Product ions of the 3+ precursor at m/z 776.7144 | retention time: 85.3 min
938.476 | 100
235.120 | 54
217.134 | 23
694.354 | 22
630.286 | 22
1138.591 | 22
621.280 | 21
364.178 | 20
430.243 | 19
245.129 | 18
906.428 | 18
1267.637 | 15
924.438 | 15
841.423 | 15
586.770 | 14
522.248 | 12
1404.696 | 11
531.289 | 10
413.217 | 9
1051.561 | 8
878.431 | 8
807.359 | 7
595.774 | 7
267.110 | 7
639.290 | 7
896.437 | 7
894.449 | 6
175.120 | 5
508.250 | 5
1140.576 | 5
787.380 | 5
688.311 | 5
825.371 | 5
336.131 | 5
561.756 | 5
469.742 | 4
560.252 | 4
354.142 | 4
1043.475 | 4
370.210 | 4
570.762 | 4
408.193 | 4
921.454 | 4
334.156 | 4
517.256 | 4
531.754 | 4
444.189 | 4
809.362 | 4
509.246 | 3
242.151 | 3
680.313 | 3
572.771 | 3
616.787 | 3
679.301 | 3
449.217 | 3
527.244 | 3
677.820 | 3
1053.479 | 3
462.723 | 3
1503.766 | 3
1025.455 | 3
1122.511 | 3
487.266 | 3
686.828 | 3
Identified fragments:
175.120,y1+
430.243,y4+
531.289,y5+
694.354,y6+
841.423,y7+
938.476,y8+
469.742,y8++
1051.561,y9+
1138.591,y10+
1267.637,y11+
1404.696,y12+
1503.766,y13+
235.120,b2+
825.371,b6+
924.438,b7+
462.723,b7++
595.774,b9++
639.290,b10++
413.217,y4-NH3+
921.454,y8-NH3+
364.178,b3-H2O+
679.301,b5-H2O+
807.359,b6-H2O+
906.428,b7-H2O+
522.248,b8-H2O++
586.770,b9-H2O++
630.286,b10-H2O++
686.828,b11-H2O++
217.134,int(PF-CO)
245.129,int(PF)
267.110,int(HE)
334.156,int(FW)
336.131,int(HES-H2O)
354.142,int(HES)
408.193,int(PFY)
444.189,int(WEQ)
560.252,int(PFWE)
688.311,int(PFWEQ)
787.380,int(PFWEQV)
Potential peptides:
* HPFWEQVHESLPFYTPTGR (prob. 70%)
* HPFWEQVHESIPFYTPTGR (prob. 30%)
Neutral mass: 2327.121 Da

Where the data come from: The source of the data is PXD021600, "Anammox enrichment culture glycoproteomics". Species listed for the study: Candidatus Kuenenia stuttgartensis and Candidatus Brocadia sapporoensis. Recorded for this sample: material: enrichment culture biomass. Protease: trypsin. The mass spectrometer used was Q Exactive, with HCD as the fragmentation method.